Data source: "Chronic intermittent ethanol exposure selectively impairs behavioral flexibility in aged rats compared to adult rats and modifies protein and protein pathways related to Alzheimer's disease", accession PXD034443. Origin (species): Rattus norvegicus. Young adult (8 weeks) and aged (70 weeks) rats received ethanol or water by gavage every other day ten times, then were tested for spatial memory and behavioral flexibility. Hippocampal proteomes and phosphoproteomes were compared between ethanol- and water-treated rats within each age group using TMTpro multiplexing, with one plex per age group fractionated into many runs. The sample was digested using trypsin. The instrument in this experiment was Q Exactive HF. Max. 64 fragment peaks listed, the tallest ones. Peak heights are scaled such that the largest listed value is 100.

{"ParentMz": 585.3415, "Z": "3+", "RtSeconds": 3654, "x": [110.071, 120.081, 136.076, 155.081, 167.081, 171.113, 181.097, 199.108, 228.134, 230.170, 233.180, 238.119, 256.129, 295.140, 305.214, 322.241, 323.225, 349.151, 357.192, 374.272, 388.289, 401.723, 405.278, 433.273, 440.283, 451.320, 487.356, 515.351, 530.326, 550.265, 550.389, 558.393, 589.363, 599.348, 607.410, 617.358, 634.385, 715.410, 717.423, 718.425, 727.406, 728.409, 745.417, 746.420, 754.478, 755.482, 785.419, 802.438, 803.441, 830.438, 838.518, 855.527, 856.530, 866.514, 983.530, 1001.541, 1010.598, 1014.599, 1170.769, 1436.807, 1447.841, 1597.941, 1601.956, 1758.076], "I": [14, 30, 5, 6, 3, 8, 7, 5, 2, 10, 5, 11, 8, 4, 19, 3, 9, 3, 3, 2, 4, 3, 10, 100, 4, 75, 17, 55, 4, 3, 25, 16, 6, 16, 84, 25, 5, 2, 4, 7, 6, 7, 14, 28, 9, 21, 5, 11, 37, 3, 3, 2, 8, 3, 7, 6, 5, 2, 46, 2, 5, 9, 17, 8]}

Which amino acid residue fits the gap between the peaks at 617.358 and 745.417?
It works out to 128.059, which fits glutamine (Q) (residue mass 128.059).

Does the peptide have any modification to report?
Yes, this peptide carries a TMTpro tag on the N-terminus and a TMTpro tag on K11.

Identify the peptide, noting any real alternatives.
(+304.21)-QPSQGPTFGVK(+304.21) (prob. 0.99)

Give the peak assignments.
Imm-F 120.081, GP internal 155.081, PT-CO internal 171.113, PT-H2O internal 181.097, PT internal 199.108, GPT-H2O internal 238.119, GPT internal 256.129, whole tag 305.214, a(1) 405.278, b(1) 433.273, y(1) 451.320, b(2) 530.326, y(2) 550.389, a(3) 589.363, b(3)-H2O 599.348, y(3) 607.410, b(3) 617.358, a(4) 717.423, b(4)-H2O 727.406, b(4) 745.417, y(4) 754.478, b(5)-NH3 785.419, b(5) 802.438, y(5) 855.527

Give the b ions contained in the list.
b1, b2, b3, b4 and b5.